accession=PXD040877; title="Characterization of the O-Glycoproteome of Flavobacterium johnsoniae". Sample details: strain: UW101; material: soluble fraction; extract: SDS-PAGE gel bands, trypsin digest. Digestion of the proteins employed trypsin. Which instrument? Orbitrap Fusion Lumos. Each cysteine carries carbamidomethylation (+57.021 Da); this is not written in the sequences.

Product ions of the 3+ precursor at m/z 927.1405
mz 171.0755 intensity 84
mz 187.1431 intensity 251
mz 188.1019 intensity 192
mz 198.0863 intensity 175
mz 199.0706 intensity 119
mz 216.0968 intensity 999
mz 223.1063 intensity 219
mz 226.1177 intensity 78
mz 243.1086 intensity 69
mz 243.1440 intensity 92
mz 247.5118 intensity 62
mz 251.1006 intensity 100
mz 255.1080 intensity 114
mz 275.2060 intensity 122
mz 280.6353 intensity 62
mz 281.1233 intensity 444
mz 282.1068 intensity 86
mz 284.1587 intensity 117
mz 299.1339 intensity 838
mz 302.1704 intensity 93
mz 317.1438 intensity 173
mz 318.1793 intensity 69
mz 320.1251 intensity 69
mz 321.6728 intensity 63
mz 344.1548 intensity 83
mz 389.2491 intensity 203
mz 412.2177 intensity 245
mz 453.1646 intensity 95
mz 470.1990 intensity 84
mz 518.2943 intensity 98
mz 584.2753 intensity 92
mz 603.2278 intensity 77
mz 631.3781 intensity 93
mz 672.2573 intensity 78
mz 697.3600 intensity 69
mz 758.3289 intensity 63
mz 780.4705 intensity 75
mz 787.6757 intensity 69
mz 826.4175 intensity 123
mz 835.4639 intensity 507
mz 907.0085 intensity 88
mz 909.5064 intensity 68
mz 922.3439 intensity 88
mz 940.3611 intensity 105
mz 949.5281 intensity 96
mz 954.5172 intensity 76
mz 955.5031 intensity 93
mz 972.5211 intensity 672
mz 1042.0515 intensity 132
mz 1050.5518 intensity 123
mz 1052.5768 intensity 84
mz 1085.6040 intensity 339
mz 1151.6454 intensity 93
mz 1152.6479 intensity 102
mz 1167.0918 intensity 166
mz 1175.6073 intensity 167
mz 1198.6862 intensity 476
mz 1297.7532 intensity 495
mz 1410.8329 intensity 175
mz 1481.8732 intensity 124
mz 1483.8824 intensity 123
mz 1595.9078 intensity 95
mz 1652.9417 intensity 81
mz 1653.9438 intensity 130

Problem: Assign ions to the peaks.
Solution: y2 at 275.2060, y3 at 389.2491, y4 at 518.2943, y5 at 631.3781, y7 at 835.4639, y8 at 972.5211, y9 at 1085.6040, y10 at 1198.6862, y11 at 1297.7532, y12 at 1410.8329, y13 at 1481.8732, y14 at 1595.9078, y15 at 1652.9417, y18^2 at 949.5281, y20^2 at 1050.5518, y22^2 at 1175.6073, b2 at 216.0968, b3 at 317.1438, y8-H2O at 954.5172, y8-NH3 at 955.5031, y22-NH3^2 at 1167.0918, b2-H2O at 198.0863, b2-NH3 at 199.0706, b3-H2O at 299.1339, b4-H2O at 412.2177, a2 at 188.1019, int. SY-CO at 223.1063, int. GNA at 243.1086, int. NK at 243.1440, int. SY at 251.1006, int. TIS-H2O at 284.1587, int. TIS at 302.1704, int. GFL at 318.1793, int. TGNA at 344.1548, y15 isotope at 1653.9438

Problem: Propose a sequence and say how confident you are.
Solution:
* NTTISYSDSGTGNAIVLLHGFLENKK - secure

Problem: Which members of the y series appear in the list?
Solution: y2, y3, y4, y5, y7, y8, y9, y10, y11, y12, y13, y14, y15, y18, y20 and y22.

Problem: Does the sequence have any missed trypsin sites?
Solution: Uncut after K25; total 1.